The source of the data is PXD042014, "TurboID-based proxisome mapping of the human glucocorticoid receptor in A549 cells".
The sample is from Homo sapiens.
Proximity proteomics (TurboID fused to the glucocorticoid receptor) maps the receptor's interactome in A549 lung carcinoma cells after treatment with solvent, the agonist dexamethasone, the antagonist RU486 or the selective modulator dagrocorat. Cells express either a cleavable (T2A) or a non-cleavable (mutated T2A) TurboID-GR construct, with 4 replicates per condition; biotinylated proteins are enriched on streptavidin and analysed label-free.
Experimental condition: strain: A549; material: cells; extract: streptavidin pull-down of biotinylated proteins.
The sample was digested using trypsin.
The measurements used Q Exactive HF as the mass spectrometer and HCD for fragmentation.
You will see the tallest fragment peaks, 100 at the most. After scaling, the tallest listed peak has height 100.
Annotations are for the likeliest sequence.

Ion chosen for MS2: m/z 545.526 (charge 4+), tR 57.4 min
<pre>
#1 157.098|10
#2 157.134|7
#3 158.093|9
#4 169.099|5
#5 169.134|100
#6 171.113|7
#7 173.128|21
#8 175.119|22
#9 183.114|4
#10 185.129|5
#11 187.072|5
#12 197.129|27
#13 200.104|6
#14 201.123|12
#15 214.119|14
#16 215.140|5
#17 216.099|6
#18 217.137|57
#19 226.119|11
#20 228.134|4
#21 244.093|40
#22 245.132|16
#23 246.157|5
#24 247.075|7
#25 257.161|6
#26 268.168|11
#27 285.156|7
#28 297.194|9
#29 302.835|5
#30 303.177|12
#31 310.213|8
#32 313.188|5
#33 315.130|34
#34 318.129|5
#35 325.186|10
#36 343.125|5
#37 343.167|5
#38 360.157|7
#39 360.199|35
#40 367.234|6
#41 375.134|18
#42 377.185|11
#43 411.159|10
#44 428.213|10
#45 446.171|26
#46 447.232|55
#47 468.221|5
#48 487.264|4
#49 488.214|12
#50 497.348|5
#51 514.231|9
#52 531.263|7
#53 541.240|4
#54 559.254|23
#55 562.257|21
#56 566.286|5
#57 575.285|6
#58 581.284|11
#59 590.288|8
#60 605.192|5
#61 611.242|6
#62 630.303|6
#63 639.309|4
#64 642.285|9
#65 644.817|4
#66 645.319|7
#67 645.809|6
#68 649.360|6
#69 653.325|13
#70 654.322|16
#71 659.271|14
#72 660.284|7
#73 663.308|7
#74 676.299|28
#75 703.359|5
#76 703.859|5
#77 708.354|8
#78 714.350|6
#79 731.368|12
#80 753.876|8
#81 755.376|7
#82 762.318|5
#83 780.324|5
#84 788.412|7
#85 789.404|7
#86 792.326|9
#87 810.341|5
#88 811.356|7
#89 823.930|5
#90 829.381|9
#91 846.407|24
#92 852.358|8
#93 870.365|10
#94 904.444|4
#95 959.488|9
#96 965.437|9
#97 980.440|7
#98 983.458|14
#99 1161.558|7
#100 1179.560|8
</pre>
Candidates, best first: unknown
Neutral mass: 2178.075 Da